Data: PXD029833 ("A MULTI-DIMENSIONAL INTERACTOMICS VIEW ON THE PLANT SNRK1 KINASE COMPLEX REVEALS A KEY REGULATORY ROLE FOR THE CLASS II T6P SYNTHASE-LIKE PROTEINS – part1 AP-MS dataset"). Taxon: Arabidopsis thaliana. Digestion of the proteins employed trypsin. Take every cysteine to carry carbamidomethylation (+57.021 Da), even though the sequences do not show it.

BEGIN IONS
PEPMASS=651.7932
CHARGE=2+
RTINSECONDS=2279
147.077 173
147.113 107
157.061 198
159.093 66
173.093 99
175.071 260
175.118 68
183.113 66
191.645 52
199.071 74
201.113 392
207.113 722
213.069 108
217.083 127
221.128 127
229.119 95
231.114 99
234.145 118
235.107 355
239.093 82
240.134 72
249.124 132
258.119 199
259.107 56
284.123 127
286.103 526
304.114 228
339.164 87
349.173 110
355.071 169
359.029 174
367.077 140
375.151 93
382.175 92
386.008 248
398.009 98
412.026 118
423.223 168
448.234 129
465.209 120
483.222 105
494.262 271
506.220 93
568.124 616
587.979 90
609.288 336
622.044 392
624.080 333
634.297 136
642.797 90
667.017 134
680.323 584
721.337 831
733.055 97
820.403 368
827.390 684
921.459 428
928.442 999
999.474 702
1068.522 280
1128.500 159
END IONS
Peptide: SSEATFADAFEK
Confidence: 0.99
PTMs: none
Molecular formula: C57H83N13O22
Precursor mass error: -4.4 ppm
Identified fragments: a2 (147.077) | y1 (147.113) | b2-H2O (157.061) | b2 (175.071) | b3-H2O (286.103) | b3 (304.114) | b4 (375.151) | y3 (423.223) | y4 (494.262) | y5 (609.288) | precursor-H2O++ (642.797) | y6 (680.323) | y7 (827.390) | y8 (928.442) | y9 (999.474)